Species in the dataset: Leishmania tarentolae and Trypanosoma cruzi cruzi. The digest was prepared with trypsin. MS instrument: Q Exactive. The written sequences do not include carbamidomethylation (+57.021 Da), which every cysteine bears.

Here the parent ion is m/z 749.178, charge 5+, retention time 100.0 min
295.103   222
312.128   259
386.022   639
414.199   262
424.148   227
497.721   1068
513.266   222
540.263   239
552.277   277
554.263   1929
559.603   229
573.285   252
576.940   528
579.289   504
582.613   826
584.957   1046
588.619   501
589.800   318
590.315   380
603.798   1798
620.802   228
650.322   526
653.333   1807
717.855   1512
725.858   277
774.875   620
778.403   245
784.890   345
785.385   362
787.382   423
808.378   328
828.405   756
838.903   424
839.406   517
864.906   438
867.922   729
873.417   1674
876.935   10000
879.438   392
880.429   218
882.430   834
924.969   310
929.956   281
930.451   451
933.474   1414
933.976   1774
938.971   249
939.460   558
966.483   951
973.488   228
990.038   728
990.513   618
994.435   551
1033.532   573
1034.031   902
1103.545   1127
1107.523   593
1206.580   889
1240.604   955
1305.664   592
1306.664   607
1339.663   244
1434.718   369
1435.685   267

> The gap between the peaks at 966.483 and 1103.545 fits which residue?
The gap comes to 137.062. The residue that fits is histidine (H), residue mass 137.059.

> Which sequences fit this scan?
- YAAEHHVADIVVENQSLLPSTQVHHSTSTSGSALR (99%)

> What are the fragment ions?
414.199 = y12 3+, 497.721 = b9 2+, 513.266 = internal PSTQV, 552.277 = y11 2+, 554.263 = b10 2+, 559.603 = b15 3+, 584.957 = y17 3+, 588.619 = b16 3+, 590.315 = y6, 603.798 = b11 2+, 620.802 = y12 2+, 650.322 = internal PSTQVH, 653.333 = b12 2+, 717.855 = b13 2+, 725.858 = y14-NH3 2+, 774.875 = b14 2+, 778.403 = y8, 784.890 = y15 2+, 785.385 = y15 2+ 13C, 808.378 = b7, 828.405 = y16 2+, 838.903 = b15 2+, 839.406 = b15 2+ 13C, 867.922 = y17-H2O 2+, 873.417 = b16-H2O 2+, 876.935 = y17 2+, 879.438 = y9, 880.429 = b24 3+, 882.430 = b16 2+, 924.969 = y18-NH3 2+, 929.956 = b17-H2O 2+, 930.451 = b17-NH3 2+, 933.474 = y18 2+, 933.976 = y18 2+ 13C, 938.971 = b17 2+, 966.483 = y10, 994.435 = b9, 1033.532 = y20 2+, 1034.031 = y20 2+ 13C, 1103.545 = y11, 1107.523 = b10, 1206.580 = b11, 1240.604 = y12, 1305.664 = b12, 1306.664 = b12 13C, 1339.663 = y13, 1434.718 = b13

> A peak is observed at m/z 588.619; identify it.
m/z: 588.619 | Ion: b16 3+ | Description: the first 16 residues (YAAEHHVADIVVENQS), charge 3+

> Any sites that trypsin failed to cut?
Count: 0.

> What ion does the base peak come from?
For m/z 876.935, the assignment is y17 2+: the last 17 residues (PSTQVHHSTSTSGSALR), charge 2+.

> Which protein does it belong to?
Uncharacterized protein (C3747_136g108, A0A2V2W9E3, Trypanosoma cruzi), residues 168 to 202 (shared; other genes: 2).